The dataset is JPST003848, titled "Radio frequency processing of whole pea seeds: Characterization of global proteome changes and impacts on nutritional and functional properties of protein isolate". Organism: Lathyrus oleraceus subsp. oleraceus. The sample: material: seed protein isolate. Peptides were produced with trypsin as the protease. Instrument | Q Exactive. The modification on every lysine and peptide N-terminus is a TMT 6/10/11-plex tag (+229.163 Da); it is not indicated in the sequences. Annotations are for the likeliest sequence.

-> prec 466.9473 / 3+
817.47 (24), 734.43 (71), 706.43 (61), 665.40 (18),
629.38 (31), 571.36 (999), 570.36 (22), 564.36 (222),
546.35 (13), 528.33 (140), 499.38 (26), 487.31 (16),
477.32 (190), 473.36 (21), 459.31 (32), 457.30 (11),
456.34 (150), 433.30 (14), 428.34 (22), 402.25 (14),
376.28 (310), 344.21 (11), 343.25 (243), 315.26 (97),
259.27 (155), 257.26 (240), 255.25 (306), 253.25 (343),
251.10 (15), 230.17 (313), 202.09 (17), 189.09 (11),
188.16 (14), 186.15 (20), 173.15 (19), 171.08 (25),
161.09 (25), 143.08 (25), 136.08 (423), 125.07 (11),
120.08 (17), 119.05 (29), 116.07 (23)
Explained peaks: 376.28 = y(1)+ +K, 477.32 = y(2)+ +T, 564.36 = y(3)+ +S, 665.40 = y(4)+ +T, 343.25 = b(1)+ +L, 456.34 = b(2)+ +L, 571.36 = b(3)+ +D, 734.43 = b(4)+ +Y, 459.31 = y(2)-H2O+, 546.35 = y(3)-H2O+, 817.47 = b(5)-H2O+, 315.26 = a(1)+, 428.34 = a(2)+, 706.43 = a(4)+, 161.09 = int. TS-CO, 171.08 = int. TS-H2O, 189.09 = int. TS, 136.08 = imm Y, 230.17 = intact tag
Likeliest peptide: LLDYTSTK - 50%; else LIDYTSTK - 50%
The I/L forms fit the peaks equally well.
Measured neutral mass: 1397.820 Da